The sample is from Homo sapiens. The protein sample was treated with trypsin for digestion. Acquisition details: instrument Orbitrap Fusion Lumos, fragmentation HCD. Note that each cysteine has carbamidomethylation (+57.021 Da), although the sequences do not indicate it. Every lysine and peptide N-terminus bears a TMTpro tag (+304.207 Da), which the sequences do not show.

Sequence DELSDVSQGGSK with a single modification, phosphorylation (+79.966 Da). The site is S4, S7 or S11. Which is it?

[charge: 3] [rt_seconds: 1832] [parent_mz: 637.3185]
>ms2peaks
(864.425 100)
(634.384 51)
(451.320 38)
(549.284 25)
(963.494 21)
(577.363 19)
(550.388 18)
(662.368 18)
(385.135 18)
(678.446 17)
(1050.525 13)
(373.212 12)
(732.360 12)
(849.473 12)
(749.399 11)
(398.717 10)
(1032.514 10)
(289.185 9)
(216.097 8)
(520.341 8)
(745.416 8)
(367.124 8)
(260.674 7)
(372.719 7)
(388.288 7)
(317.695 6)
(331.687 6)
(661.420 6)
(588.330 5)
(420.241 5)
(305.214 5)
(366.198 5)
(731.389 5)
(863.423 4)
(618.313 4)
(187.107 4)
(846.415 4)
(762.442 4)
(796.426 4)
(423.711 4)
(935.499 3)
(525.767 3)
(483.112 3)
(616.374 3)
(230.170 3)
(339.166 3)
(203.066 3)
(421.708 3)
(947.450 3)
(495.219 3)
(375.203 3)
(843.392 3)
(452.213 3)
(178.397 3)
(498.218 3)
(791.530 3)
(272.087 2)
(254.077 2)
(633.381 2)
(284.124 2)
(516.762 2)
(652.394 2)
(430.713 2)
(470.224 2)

Localization to S11 is in line with y2 at 618.313, y4 at 732.360 and b7 at 1050.525; localization to S7 is not. b5 at 864.425, b6 at 963.494 and b7 at 1050.525 will fit S11 but will not fit S4. The location is S11: DELSDVSQGGS(ph)K.

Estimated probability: 99%
Fragment matches: 187.107 = internal VS; 203.066 = internal SD; 216.097 = internal SQ; 260.674 = y2-98^2+; 289.185 = y3-98^2+; 305.214 = whole tag; 317.695 = y4-98^2+; 420.241 = b1; 421.708 = y5-18^2+; 430.713 = y5^2+; 451.320 = y1; 520.341 = y2-98; 549.284 = b2; 577.363 = y3-98; 618.313 = y2; 662.368 = b3; 731.389 = b4-18; 732.360 = y4; 749.399 = b4; 762.442 = y5-98; 843.392 = y5-17; 846.415 = b5-18; 849.473 = y6-98; 864.425 = b5; 935.499 = a6; 947.450 = y6; 963.494 = b6; 1032.514 = b7-18; 1050.525 = b7